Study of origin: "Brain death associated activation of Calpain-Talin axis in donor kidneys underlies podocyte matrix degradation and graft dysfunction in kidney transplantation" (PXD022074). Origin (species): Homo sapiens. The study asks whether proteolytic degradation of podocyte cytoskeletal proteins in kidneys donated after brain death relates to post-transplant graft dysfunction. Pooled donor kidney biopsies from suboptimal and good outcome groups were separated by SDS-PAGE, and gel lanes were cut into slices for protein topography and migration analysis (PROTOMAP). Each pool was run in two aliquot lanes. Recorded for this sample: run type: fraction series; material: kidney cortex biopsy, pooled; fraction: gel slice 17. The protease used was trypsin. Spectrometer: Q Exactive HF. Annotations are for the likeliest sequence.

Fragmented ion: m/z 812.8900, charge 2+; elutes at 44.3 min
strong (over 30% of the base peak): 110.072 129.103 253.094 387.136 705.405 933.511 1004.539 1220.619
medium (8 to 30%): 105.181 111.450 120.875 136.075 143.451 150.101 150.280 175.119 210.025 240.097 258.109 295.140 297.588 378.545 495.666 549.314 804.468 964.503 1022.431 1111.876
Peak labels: y1 175.12; b2-H2O 240.10; b2 258.11; b3-H2O 387.14; y4 549.31; y6 705.41; y7 804.47; y8 933.51; y9 1004.54; y11 1220.62
Proposed peptides:
1. EQM[+15.9949]SEAEVGVFVQR: strong
Mods: oxidation on M3
Elemental formula: C68H109N19O25S
Theoretical neutral mass: 1623.7563 Da
Share of listed intensity explained: 48%
Bond coverage: 8 of 13
Protein match: Enoyl-CoA hydratase domain-containing protein 2, mitochondrial (ECHDC2, Q86YB7)
Species: Homo sapiens
Order not shown by the fragments: E1-Q2, S4-E5, G9-V10, F11-Q13